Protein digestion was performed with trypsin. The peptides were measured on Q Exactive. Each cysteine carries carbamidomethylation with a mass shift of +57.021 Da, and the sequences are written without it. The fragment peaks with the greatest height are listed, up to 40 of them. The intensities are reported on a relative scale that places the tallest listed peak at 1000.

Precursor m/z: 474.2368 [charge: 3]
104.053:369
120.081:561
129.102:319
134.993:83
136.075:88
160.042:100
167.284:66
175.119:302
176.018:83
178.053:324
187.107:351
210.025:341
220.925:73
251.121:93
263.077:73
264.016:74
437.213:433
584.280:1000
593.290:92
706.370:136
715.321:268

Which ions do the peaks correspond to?
175.119,y1 +R
437.213,y3 +FD
584.280,y4 +F
715.321,y5 +M
593.290,b5
706.370,b6 +I
187.107,internal VS
104.053,imm M
120.081,imm F
136.075,imm Y

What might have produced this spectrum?
YKVSDIMFFDR
Reliability: confident

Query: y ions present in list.
y1, y3, y4 and y5.

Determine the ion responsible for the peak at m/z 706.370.
You are looking at b6 at m/z 706.370, which corresponds to the first 6 residues (YKVSDI), charge 1+.

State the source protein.
Protein TOC75-3, chloroplastic (TOC75-3, Q9STE8), residues 170 to 180 (not unique: other genes encoding it, 3).

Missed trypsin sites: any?
After K2; 1 in total.